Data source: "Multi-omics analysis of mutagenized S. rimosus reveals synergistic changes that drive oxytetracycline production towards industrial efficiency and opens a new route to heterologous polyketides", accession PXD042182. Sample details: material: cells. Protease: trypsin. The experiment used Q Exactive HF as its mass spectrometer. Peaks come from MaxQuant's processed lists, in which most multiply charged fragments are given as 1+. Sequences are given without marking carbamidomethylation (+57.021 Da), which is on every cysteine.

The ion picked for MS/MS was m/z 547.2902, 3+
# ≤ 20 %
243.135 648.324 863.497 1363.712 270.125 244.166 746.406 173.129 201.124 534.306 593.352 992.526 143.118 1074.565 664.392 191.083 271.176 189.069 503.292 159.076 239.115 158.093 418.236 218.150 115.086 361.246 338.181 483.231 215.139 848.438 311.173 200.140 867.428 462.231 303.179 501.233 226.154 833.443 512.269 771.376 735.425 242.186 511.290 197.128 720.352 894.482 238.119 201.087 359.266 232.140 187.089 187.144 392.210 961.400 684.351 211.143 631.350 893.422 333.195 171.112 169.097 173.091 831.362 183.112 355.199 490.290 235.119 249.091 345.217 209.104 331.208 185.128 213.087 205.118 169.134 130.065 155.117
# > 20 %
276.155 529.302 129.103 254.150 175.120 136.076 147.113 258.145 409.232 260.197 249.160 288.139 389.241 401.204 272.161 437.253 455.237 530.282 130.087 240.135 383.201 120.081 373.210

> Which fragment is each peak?
175.120 is y1 | 136.076 is imm. Y | 409.232 is y3 | 249.160 is a2 | 648.324 is b6 | 863.497 is y9 | 1363.712 is y14 | 593.352 is y5 | 992.526 is y10 | 664.392 is y6 | 158.093 is y1-NH3 | 735.425 is y7 | 392.210 is y3-NH3 | 205.118 is y3++

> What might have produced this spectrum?
YLAGDKEGAAAAIPHR
Confidence in the match: very high, 99%

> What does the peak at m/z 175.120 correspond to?
m/z 175.120 is due to y1, that is, the last residue (R), charge 1+.

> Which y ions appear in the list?
y1, y3, y5, y6, y7, y9, y10 and y14.

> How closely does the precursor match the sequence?
Referenced to the computed m/z of 547.2899, the error is +0.6 ppm.